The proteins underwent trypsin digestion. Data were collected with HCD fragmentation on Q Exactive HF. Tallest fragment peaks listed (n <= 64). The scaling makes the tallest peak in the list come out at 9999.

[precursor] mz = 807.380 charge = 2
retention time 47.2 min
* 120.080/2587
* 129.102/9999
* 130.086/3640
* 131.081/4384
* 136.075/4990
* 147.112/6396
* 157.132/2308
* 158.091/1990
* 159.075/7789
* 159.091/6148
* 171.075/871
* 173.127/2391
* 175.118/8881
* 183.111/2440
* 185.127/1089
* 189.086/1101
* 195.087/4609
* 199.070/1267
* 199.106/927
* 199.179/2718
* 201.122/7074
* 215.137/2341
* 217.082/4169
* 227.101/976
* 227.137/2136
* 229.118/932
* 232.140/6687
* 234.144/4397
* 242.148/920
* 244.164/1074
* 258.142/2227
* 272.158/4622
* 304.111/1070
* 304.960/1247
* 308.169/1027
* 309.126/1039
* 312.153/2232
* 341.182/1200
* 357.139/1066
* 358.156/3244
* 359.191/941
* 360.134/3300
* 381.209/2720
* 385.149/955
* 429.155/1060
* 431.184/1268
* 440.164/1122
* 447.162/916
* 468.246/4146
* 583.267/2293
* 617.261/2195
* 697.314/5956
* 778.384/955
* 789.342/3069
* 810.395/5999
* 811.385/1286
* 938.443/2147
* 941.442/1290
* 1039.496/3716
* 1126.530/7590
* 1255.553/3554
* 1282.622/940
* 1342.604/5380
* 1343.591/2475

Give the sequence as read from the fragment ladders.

The 2+ precursor at m/z 807.380 corresponds to a neutral mass of 1612.745 Da.

The y series goes from the C-terminus, and its starting value is water plus a proton (19.018):
y1 147.112: +128.094 = K
y2 234.144: +87.032 = S
y3 381.209: +147.065 = F
y4 468.246: +87.037 = S
y5 583.267: +115.021 = D
y6 697.314: +114.047 = N
y7 810.395: +113.081 = L/I
y8 938.443: +128.048 = Q
y9 1039.496: +101.053 = T
y10 1126.530: +87.034 = S
y11 1255.553: +129.023 = E
y12 1342.604: +87.051 = S
Remaining mass between the last y ion and MH+: 271.15 = a stretch of undetermined residues

b-ion series, N-terminus onward, starting at 1.007 (a proton):
b2 159.075: +158.068 = a gap that may be A + S, or G + T (this step gives no order)
b3 272.158: +113.083 = L/I
b4 359.191: +87.033 = S

That gives [158.068]LSESTQLNDSFSK; these steps do not settle the rest. L stands for leucine or isoleucine, which have the same mass.

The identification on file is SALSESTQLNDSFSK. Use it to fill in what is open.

SA accounts for the 158.068 gap (calc. 158.069).
Its calculated mass is 1612.758 Da, and the precursor gives 1612.745.

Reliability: confident, 99%
Interpreted peaks: 129.102 y1-H2O | 159.075 b2 | 1126.530 y10 | 201.122 int LS | 147.112 y1 | 810.395 y7 | 697.314 y6 | 1342.604 y12 | 272.158 b3 | 234.144 y2 | 131.081 a2 | 217.082 int SE | 468.246 y4 | 1039.496 y9 | 130.086 y1-NH3 | 1255.553 y11 | 381.209 y3 | 120.080 imm(F) | 183.111 int LS-H2O | 173.127 int LS-CO | 157.132 int AL-CO | 583.267 y5 | 938.443 y8 | 199.070 int SE-H2O | 341.182 b4-H2O | 189.086 int ST | 185.127 int AL | 244.164 a3 | 304.111 int SES | 359.191 b4 | 242.148 int QL | 171.075 int ST-H2O